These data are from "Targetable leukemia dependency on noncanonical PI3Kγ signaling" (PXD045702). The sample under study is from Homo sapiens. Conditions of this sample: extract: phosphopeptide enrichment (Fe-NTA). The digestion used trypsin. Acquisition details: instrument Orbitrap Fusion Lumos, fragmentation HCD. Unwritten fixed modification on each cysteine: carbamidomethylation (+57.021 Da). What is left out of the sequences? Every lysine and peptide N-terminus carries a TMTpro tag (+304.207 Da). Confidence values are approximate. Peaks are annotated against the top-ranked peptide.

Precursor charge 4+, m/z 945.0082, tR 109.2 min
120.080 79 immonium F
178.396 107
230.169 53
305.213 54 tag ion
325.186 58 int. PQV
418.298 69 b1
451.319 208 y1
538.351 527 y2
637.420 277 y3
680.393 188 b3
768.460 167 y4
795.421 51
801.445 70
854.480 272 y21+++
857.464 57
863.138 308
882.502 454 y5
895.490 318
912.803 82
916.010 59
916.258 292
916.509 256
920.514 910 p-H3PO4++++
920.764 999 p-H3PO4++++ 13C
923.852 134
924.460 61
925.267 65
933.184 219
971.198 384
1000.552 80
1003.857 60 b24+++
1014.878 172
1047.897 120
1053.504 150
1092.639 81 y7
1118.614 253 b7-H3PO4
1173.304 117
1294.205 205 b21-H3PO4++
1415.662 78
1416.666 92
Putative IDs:
* LFDQQLS[+79.9663]PGLRPRPQVPGEANPINMVSK, fairly high
Modifications: phosphorylation on S7
Chemical formula: C152[13C]14H273N42[15N]4O49PS
Calculated monoisotopic mass: 3776.0094 Da
Explained intensity: 59%
Observed mass: 3776.004 Da
Order not fixed by the main ion series: F2-D3, Q4-S7, P8-N21, P22-I23